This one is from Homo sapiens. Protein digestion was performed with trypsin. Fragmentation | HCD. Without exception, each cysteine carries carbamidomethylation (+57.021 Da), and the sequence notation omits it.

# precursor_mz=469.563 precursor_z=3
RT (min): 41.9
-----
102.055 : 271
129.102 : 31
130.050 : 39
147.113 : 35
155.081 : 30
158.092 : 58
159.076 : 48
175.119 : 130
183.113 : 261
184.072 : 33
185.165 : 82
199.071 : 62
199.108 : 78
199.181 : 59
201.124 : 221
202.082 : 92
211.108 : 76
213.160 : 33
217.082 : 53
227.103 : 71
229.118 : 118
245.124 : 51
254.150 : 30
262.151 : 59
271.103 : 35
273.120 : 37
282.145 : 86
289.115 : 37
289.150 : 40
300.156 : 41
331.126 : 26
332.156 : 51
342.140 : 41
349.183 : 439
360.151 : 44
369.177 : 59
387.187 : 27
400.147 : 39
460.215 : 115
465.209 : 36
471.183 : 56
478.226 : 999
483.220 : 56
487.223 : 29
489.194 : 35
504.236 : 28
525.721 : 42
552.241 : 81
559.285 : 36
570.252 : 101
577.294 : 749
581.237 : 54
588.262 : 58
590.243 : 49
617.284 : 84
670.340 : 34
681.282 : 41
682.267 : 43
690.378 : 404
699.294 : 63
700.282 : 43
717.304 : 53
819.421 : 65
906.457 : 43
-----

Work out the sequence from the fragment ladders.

The 3+ precursor ion, m/z 469.563, has neutral mass 1405.667 Da.

y ladder from the C-terminus, baseline water + proton = 19.018:
y1 175.119: +156.101 = R
y2 262.151: +87.032 = S
y3 349.183: +87.032 = S
y4 478.226: +129.043 = perhaps E
y5 577.294: +99.068 = V
y6 690.378: +113.084 = L/I
y7 819.421: +129.043 = E
y8 906.457: +87.036 = S
Delta (MH+ - last y): 500.22 = unidentified residues

We read the b series from the N-terminus, starting from a proton (1.007):
b2 229.118: +228.111 = possibly D + L/I, or E + V, or M + P
b3 300.156: +71.038 = A
b4 387.187: +87.031 = S
b6 588.262: +201.075 = possibly N + S
b7 717.304: +129.042 = E

Between the cleavages of b 387.187 and y 906.457, by the precursor mass: 114.04 = N

Together the steps give (228.111 Da)ASNSELV(129.043 Da)SSR, with each open stretch written as its mass. Mass does not tell L from I, so L stands for either.

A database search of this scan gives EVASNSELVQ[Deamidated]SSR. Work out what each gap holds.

228.111: EV, 228.111 by calculation
129.043: Q[Deamidated], 129.043 by calculation
Its calculated mass is 1405.669 Da, and the precursor gives 1405.667.

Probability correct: 0.99
Ions assigned:
ion	m/z
y1	175.119
y2	262.151
y3	349.183
y4	478.226
y5	577.294
y5^2	289.150
y6	690.378
y7	819.421
y8	906.457
b2	229.118
b3	300.156
b4	387.187
b6	588.262
b7	717.304
y1-NH3	158.092
y2-NH3	245.124
y3-NH3	332.156
y4-H2O	460.215
y5-H2O	559.285
b2-H2O	211.108
b3-H2O	282.145
b4-H2O	369.177
b5-H2O	483.220
b6-H2O	570.252
b7-H2O	699.294
b7-NH3	700.282
a1	102.055
a2	201.124
internal AS	159.076
internal SN-H2O	184.072
internal LV-CO	185.165
internal SE-H2O	199.071
internal SN	202.082
internal LV	213.160
internal SE	217.082
internal SNS-H2O	271.103
internal ASN	273.120
internal SNS	289.115
internal NSE	331.126
internal ASNS	360.151